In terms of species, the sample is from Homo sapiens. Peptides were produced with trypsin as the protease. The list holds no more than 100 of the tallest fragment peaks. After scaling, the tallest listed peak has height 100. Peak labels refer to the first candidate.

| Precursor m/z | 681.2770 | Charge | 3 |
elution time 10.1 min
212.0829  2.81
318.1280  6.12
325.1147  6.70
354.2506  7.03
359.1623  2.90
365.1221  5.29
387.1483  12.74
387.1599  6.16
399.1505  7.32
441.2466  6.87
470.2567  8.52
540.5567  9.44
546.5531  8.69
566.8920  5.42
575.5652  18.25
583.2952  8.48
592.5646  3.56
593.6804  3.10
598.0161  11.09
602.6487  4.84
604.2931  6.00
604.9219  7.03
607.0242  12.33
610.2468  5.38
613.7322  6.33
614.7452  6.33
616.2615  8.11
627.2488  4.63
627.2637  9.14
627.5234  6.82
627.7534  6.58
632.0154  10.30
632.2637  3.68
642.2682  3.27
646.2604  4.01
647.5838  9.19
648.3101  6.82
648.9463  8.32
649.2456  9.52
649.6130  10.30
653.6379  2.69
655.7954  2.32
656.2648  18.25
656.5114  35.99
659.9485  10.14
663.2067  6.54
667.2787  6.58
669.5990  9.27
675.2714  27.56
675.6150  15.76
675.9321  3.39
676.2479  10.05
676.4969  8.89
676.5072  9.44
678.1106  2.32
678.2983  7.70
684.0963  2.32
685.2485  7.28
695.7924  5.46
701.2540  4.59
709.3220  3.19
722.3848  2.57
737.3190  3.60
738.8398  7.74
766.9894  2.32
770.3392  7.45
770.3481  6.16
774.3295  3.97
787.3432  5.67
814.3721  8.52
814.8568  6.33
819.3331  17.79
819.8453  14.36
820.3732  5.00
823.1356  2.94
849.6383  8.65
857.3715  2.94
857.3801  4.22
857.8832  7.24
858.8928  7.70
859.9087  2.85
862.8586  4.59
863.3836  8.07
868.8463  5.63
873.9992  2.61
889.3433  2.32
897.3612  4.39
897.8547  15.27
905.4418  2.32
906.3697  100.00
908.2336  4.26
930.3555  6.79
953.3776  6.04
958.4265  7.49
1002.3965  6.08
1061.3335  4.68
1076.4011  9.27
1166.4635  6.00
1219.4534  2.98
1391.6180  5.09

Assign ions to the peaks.
y5	667.2787
y9	1166.4635
y10(2+)	627.2488
y14(2+)	819.3331
y15(2+)	862.8586
y15(3+)	575.5652
y16(2+)	906.3697
b3	318.1280
b12(2+)	614.7452
y4-98	441.2466
y6-17(2+)	399.1505
y12-98(2+)	678.2983
y14-98(2+)	770.3481
y16-98(2+)	857.3801
y16-18(2+)	897.3612
y16-17(2+)	897.8547
b4-18	387.1483
precursor-18(3+)	675.2714
y10(2+) isotope	627.7534
y16-98(2+) isotope	857.8832

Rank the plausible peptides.
TESSPSEASQHSM[+15.9949]QS[+79.9663]PQK
Confidence: 0.98